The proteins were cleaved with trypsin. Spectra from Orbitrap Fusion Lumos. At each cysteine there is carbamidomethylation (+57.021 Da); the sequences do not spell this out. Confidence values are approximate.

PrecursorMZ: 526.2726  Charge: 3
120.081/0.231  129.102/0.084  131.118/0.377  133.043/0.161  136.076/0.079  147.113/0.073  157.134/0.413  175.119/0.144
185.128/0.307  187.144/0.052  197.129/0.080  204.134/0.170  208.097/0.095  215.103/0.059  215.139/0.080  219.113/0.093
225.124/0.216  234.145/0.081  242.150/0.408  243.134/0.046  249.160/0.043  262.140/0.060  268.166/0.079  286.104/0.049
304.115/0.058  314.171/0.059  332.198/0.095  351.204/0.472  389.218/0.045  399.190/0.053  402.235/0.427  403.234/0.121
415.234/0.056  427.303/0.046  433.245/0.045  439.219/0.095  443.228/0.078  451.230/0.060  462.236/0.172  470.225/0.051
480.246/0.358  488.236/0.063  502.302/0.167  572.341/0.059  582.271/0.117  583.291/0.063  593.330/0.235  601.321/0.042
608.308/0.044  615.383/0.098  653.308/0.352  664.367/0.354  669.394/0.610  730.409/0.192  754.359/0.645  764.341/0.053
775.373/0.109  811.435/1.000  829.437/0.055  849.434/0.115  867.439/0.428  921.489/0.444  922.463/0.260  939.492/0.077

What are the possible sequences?
ALSDTLFCPGLPASK - 0.99

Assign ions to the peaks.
{"669.394": "y7", "402.235": "y4", "157.134": "a2", "185.128": "b2", "120.081": "immonium F", "133.043": "immonium C(cam)", "129.102": "y1-H2O", "234.145": "y2", "268.166": "int PGL", "147.113": "y1", "488.236": "b5", "572.341": "y6", "304.115": "int SDT", "470.225": "b5-H2O", "286.104": "int SDT-H2O", "249.160": "y5-H2O^2", "601.321": "b6"}
Further peaks fit a co-eluting peptide: LQFAIEFGK, charge 2, m/z 526.79; its peaks: y2 204.134, b2 242.150, y3 351.204, b3 389.218, y4 480.246, y5 593.330, y6 664.367, y7 811.435, y8 939.492